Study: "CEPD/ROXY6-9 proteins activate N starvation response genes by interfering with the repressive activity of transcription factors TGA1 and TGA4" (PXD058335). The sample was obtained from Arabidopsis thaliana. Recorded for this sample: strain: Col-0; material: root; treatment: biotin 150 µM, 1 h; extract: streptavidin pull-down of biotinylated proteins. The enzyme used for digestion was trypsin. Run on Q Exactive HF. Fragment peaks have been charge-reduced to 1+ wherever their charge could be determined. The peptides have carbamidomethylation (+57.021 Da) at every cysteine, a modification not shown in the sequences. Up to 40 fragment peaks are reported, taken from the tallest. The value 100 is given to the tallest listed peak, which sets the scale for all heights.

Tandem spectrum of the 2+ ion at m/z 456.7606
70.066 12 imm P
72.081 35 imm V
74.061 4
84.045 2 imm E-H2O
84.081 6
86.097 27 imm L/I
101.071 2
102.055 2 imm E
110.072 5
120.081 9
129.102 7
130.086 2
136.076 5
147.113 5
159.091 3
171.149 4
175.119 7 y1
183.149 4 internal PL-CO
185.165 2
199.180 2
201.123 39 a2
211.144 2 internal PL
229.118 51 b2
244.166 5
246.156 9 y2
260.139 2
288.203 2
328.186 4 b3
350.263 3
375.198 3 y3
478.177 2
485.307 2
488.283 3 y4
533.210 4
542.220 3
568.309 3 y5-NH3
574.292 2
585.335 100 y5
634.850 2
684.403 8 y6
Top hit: DLVPLEAR
Estimated probability: 99%
Formula: C40H69N11O13
Theoretical neutral mass: 911.5076 Da
Explained intensity: 79%
Neutral mass: 911.507 Da